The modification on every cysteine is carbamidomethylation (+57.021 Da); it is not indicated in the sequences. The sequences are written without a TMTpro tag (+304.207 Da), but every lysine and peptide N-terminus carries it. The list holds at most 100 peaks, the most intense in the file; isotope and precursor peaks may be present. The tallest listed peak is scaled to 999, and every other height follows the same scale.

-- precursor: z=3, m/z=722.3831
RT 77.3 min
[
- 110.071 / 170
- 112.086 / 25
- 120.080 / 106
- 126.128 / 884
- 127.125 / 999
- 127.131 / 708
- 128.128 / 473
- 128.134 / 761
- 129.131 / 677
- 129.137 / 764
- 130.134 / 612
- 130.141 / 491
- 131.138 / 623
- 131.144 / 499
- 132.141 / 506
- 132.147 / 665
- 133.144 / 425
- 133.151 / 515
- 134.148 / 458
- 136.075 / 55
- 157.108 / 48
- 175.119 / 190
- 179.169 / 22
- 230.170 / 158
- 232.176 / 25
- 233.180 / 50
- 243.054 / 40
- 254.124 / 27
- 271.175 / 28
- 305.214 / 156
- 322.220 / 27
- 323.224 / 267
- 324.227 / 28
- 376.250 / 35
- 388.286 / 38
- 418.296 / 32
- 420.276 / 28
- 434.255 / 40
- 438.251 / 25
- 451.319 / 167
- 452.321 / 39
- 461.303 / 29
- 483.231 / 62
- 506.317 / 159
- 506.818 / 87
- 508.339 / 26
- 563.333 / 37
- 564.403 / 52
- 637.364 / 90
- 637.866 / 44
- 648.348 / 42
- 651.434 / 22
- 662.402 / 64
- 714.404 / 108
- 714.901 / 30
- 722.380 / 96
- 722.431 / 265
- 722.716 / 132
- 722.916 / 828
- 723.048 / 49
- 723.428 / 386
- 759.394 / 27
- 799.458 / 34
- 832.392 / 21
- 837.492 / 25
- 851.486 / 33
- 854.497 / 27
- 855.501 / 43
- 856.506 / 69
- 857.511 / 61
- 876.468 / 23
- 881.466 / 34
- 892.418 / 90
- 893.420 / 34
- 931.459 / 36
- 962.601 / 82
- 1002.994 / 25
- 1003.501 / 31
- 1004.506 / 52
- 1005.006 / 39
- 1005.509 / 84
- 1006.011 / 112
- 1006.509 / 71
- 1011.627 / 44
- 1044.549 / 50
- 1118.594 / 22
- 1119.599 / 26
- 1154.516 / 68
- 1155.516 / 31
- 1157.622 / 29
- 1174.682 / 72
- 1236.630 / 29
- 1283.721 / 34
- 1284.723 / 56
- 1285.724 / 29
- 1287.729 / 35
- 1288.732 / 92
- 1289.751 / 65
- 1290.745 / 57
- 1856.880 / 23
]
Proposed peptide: EVDEDFDGKLSFR
Estimated confidence: confident, 99%
Modified residues: only the fixed ones
Calculated monoisotopic mass: 2164.1297 Da
Mass error: -1.0 ppm
Backbone bonds with an ion: 5 of 12
From protein: EF-hand domain-containing protein D1 (EFHD1, Q9BUP0)
Organism: Homo sapiens
Observed mass: 2164.127 Da
Stretches of unproven order: V2-D3, E4-D5, F6-D7, G8-F12
What each peak is:
m/z 112.086: imm(R-NH3)
m/z 120.080: imm(F)
m/z 126.128: tag reporter
m/z 127.125: tag reporter
m/z 127.131: tag reporter
m/z 128.128: tag reporter
m/z 128.134: tag reporter
m/z 129.131: tag reporter
m/z 129.137: tag reporter
m/z 130.134: tag reporter
m/z 130.141: tag reporter
m/z 131.138: tag reporter
m/z 131.144: tag reporter
m/z 132.141: tag reporter
m/z 132.147: tag reporter
m/z 133.144: tag reporter
m/z 133.151: tag reporter
m/z 134.148: tag reporter
m/z 157.108: y1-H2O
m/z 175.119: y1
m/z 305.214: tag ion
m/z 434.255: b1
m/z 506.317: y6²⁺
m/z 506.818: y6²⁺ iso1
m/z 637.364: y8²⁺
m/z 637.866: y8²⁺ iso1
m/z 648.348: b3
m/z 722.380: p³⁺
m/z 722.716: p³⁺ iso1
m/z 723.048: p³⁺ iso2
m/z 759.394: y10²⁺
m/z 892.418: b5
m/z 893.420: b5 iso1
m/z 1011.627: y6
m/z 1154.516: b7
m/z 1155.516: b7 iso1

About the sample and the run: The sample derives from Homo sapiens. Digested with trypsin. Instrument: Orbitrap Exploris 480; fragmentation: HCD.